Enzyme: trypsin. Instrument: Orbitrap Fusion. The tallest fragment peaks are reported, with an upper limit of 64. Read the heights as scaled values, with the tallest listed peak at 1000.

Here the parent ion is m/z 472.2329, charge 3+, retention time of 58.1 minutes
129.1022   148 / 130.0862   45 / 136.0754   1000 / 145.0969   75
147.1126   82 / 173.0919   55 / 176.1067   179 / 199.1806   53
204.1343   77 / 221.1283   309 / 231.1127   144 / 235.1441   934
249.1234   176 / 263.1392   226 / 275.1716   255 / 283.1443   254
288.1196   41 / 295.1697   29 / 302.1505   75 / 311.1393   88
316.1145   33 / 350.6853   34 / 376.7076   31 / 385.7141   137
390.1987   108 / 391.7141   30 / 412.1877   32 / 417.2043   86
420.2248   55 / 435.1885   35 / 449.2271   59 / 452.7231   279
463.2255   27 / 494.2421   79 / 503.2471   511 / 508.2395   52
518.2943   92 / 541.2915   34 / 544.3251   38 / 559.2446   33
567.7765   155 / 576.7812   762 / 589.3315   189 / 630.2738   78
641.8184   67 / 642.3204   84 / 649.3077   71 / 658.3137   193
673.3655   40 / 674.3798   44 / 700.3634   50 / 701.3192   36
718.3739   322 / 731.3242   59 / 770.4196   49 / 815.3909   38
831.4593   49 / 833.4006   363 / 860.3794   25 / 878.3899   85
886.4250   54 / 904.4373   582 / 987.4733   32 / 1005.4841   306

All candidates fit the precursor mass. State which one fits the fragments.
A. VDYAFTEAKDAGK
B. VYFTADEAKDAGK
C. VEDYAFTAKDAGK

Answer: B, VYFTADEAKDAGK. b and y ions matched: 9 for A, 17 for B and 8 for C.

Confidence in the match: confident
Ions assigned: imm(Y) = 136.0754 | a2 = 235.1441 | y11++ = 576.7812 | y9 = 904.4373 | y10++ = 503.2471 | y8 = 833.4006 | y7 = 718.3739 | int. FT-CO = 221.1283 | y10 = 1005.4841 | y9++ = 452.7231 | y3 = 275.1716 | int. YF-CO = 283.1443 | b2 = 263.1392 | y12++ = 658.3137 | y6 = 589.3315 | int. FT = 249.1234 | y11-H2O++ = 567.7765 | y1-H2O = 129.1022 | int. FT-H2O = 231.1127 | y4 = 390.1987 | y5 = 518.2943 | int. YF = 311.1393 | y8++ = 417.2043 | y1 = 147.1126 | y10-H2O++ = 494.2421 | y2 = 204.1343 | int. TA-CO = 145.0969 | y12-H2O++ = 649.3077 | int. TA = 173.0919 | y9-H2O = 886.4250 | y7-H2O = 700.3634 | y1-NH3 = 130.0862 | int. TAD = 288.1196 | y8-H2O = 815.3909 | int. FTAD = 435.1885 | y7-H2O++ = 350.6853 | int. ADE = 316.1145 | y10-H2O = 987.4733 | int. YFT = 412.1877 | y6++ = 295.1697